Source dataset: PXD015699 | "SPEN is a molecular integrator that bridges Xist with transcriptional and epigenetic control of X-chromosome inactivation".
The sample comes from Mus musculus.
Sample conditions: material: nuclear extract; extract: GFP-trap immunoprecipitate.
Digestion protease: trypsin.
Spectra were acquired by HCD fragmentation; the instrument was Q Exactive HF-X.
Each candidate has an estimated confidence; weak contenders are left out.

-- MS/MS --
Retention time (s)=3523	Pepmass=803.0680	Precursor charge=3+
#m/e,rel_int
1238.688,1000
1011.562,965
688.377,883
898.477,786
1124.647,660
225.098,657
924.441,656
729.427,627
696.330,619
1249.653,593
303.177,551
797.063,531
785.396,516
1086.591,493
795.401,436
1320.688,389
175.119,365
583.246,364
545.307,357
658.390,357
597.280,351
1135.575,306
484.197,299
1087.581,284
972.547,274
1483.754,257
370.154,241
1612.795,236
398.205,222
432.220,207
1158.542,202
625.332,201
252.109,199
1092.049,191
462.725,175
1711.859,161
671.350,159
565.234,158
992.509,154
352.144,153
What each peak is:
225.10 → b2
924.44 → b9
729.43 → y6
696.33 → b7
1249.65 → y10
303.18 → y2
797.06 → precursor-H2O+++
1086.59 → y9
795.40 → b8
1320.69 → y11
175.12 → y1
583.25 → b6
545.31 → y4
658.39 → y5
1135.58 → y20++
972.55 → y8
1483.75 → y12
1612.80 → y13
398.21 → b8++
432.22 → y3
1158.54 → b11
625.33 → y10++
1092.05 → y19++
462.73 → b9++
1711.86 → y14
565.23 → b6-H2O
Candidate: HSEASAIVEYAYNDKAILEQR - 99%
Error: +0.3 ppm | Share of listed intensity explained: 59% | Backbone bonds with an ion: 16 of 20 | Residues the ladder does not order: E3-A6, D14-K15